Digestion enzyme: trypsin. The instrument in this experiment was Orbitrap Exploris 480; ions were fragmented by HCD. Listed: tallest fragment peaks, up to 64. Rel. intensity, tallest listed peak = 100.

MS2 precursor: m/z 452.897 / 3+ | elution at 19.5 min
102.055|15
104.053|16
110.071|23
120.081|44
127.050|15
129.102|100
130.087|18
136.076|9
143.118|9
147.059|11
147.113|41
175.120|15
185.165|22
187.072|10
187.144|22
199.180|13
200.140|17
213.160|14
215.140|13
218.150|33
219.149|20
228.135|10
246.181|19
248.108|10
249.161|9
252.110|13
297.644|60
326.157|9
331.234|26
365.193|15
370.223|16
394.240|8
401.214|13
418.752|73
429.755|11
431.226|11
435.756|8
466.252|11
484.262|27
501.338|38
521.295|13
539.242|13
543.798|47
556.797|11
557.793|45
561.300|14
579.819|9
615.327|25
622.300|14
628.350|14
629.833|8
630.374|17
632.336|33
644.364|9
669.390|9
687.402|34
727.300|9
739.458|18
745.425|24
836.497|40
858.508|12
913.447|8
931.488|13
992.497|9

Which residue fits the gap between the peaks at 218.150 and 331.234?
Observed difference: 113.084. Matching residue: leucine or isoleucine (L/I). Residue mass: 113.084.

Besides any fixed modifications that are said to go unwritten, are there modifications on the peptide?
Yes, the peptide is modified: propionamide on C4.

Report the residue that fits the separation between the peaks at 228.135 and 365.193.
Observed 137.058, residue mass 137.059, matched to histidine (H).

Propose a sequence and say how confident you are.
LNHC[Propionamide]MGEGLLAK
Estimated probability: 0.90

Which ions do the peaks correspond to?
102.055 Imm-E | 104.053 Imm-M | 110.071 Imm-H | 129.102 y1-H2O | 130.087 y1-NH3 | 147.113 y1 | 200.140 a2 | 218.150 y2 | 228.135 b2 | 331.234 y3 | 365.193 b3 | 401.214 y8-NH3++ | 501.338 y5 | 539.242 b4 | 622.300 y11++ | 630.374 y6 | 669.390 y7-H2O | 687.402 y7 | 727.300 b6 | 992.497 y9

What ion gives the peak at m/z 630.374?
The annotation at m/z 630.374 is y6, which stands for the last 6 residues (EGLLAK), charge 1+.

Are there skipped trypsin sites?
Missed cleavages: none.

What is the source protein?
Tryptophan synthase beta chain (trpB, B2UM74), residues 97 to 108.

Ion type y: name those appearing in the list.
y1, y2, y3, y5, y6, y7, y9 and y11.